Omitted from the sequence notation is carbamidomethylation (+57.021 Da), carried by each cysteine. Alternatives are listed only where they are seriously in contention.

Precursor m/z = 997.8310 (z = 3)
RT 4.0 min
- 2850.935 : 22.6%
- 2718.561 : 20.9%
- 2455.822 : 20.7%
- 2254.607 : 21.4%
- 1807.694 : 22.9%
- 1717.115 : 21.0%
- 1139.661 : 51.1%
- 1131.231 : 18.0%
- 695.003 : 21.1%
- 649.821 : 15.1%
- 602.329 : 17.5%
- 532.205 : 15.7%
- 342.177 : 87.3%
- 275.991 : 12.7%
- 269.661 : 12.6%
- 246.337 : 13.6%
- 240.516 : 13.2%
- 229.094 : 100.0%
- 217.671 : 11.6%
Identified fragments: 602.33 -> y5; 1139.66 -> y10; 229.09 -> b2 +NN; 342.18 -> b3 +L
Match: NNLCPTLTANMGTGGHNVPLVLDEQGIR - 0.60

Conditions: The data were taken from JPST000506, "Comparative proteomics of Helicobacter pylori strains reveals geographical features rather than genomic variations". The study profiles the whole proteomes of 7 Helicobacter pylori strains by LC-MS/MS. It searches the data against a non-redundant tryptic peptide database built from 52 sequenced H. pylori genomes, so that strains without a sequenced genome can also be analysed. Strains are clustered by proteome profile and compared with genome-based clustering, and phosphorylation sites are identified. Protease: trypsin.